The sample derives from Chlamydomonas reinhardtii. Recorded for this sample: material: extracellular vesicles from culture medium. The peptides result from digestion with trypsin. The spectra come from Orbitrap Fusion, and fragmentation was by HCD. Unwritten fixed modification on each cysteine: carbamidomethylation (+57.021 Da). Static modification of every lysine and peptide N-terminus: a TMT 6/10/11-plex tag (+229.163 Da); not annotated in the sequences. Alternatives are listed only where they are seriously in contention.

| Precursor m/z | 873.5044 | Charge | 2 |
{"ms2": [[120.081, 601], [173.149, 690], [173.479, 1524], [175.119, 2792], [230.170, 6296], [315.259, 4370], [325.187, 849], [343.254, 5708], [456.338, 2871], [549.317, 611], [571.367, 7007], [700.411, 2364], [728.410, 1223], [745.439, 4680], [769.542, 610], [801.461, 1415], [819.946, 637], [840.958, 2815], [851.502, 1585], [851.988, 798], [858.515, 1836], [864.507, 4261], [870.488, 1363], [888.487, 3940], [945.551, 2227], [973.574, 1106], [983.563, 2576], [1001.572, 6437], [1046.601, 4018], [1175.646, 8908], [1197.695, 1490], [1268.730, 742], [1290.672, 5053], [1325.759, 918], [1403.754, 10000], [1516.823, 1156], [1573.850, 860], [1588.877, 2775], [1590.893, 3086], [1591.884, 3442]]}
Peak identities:
175.12 y1 +R
549.32 y5
745.44 y7 +PV
858.52 y8 +L
945.55 y9 +S
1046.60 y10 +T
1175.65 y11 +E
1290.67 y12 +D
1403.75 y13 +L
343.25 b1 +I
456.34 b2 +L
571.37 b3 +D
700.41 b4 +E
801.46 b5 +T
888.49 b6 +S
1001.57 b7 +L
1197.70 b9 +PV
1268.73 b10 +A
1325.76 b11 +G
728.41 y7-NH3
870.49 b6-H2O
983.56 b7-H2O
315.26 a1
973.57 a7
864.51 prec-H2O++
325.19 PVAG internal
120.08 Imm-F
230.17 intact tag
Peptide matches:
1. ILDETSLPVAGFVR	99%
Mods: only the fixed ones; Matched intensity: 83%; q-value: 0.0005; Organism: Chlamydomonas reinhardtii; Neutral mass: 1744.994 Da; Residues whose order the peaks leave open: P8-V9, F12-V13